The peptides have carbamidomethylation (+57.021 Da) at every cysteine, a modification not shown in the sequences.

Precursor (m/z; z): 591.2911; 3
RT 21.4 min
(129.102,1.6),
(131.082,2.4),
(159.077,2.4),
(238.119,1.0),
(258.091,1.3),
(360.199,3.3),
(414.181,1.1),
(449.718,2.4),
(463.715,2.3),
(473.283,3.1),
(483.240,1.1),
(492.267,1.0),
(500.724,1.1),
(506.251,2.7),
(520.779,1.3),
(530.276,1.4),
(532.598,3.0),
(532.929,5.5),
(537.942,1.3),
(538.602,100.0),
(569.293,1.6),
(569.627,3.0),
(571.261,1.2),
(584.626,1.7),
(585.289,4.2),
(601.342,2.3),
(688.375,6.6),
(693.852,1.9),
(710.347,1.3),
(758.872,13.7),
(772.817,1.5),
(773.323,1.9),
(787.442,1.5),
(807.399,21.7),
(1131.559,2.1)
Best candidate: GTPPCKPSCVSQLGQR (confident)
Measured neutral mass: 1770.851 Da
Peaks accounted for:
mz,ion
131.082,a(2)
159.077,b(2)
238.119,b(3)-H2O
360.199,y(3)
473.283,y(4)
483.240,int(PPCK)
506.251,y(13)^3
538.602,y(14)^3
585.289,precursor-H2O^3
601.342,y(5)
688.375,y(6)
710.347,y(12)^2
758.872,y(13)^2
787.442,y(7)
807.399,y(14)^2
1131.559,y(10)

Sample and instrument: Experimental condition: run type: standard. The spectra were recorded with HCD fragmentation. The peptides are synthetic standards.